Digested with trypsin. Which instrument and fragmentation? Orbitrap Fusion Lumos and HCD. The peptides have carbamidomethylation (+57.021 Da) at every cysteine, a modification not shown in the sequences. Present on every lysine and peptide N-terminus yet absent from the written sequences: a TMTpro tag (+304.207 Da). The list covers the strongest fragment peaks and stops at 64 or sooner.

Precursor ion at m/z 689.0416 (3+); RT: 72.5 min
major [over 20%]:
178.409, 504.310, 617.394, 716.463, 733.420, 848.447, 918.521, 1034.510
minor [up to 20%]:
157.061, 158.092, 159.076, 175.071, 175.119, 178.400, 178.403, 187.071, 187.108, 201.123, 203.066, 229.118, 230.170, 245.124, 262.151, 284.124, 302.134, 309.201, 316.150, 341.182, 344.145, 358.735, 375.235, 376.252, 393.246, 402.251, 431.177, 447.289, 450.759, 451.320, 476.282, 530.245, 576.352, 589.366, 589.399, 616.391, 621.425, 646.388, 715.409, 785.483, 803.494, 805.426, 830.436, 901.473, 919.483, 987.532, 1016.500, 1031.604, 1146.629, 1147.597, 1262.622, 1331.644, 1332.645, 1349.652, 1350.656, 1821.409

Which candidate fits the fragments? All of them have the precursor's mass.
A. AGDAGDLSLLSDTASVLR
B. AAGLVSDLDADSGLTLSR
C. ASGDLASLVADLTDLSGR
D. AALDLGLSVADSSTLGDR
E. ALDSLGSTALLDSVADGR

B
The b and y ion matches total 4 for A, 22 for B, 2 for C, 3 for D and 2 for E.

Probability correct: 0.99
Peak labels: 158.092 (y1-NH3) | 159.076 (internal DA-CO) | 175.071 (internal SD-CO) | 175.119 (y1) | 187.071 (internal DA) | 187.108 (internal VS) | 201.123 (internal LS) | 203.066 (internal SD) | 229.118 (internal DL) | 245.124 (y2-NH3) | 262.151 (y2) | 284.124 (internal VSD-H2O) | 302.134 (internal VSD) | 316.150 (internal SDL) | 344.145 (internal DLD) | 375.235 (y3) | 376.252 (b1) | 431.177 (internal SDLD) | 447.289 (b2) | 476.282 (y4) | 504.310 (b3) | 589.366 (y5) | 589.399 (a4) | 617.394 (b4) | 646.388 (y6) | 715.409 (y7-H2O) | 716.463 (b5) | 733.420 (y7) | 785.483 (b6-H2O) | 803.494 (b6) | 830.436 (y8-H2O) | 848.447 (y8) | 901.473 (y9-H2O) | 918.521 (b7) | 919.483 (y9) | 1016.500 (y10-H2O) | 1031.604 (b8) | 1034.510 (y10) | 1146.629 (b9) | 1147.597 (y11) | 1262.622 (y12) | 1331.644 (y13-H2O) | 1332.645 (y13-H2O iso1) | 1349.652 (y13) | 1350.656 (y13 iso1)